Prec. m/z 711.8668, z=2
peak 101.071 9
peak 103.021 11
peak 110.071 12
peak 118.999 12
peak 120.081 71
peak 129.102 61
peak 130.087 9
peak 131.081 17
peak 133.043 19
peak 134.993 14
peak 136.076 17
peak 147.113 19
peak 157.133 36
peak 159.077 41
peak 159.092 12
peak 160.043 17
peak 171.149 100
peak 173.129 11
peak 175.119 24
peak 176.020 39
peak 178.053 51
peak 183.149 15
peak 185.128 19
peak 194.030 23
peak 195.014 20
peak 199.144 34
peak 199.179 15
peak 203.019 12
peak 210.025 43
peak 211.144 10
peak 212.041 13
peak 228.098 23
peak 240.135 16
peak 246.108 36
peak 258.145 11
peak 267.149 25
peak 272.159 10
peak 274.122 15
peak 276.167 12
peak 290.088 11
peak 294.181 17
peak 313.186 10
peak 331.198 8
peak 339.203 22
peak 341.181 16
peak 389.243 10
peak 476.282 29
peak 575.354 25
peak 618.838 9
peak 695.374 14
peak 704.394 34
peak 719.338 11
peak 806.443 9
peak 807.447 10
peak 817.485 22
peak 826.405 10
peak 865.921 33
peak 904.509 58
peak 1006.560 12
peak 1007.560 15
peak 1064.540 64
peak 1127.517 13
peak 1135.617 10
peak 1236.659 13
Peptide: TGSLC[Carbamidomethyl]SLEVSITR
Chance of being right: 0.99
Modifications: carbamidomethylation on C5 | Calculated mass: 1421.7184 Da | Matched intensity: 32% | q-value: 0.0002 | Order taken from the database: T1-G2, S10-I11
Annotation: 1064.540 y9; 904.509 y8; 159.077 b2; 246.108 b3; 704.394 y6; 476.282 y4; 575.354 y5; 175.119 y1; 228.098 b3-18; 817.485 y7; 133.043 imm(C(cam)); 131.081 a2; 341.181 b4-18; 240.135 GSL-18 internal; 276.167 y2; 719.338 b7; 258.145 GSL internal

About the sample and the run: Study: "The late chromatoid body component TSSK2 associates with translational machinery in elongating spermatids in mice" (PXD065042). The specimen is from Mus musculus. Digestion was done with trypsin. Tandem mass spectra were obtained on Q Exactive HF by means of HCD fragmentation.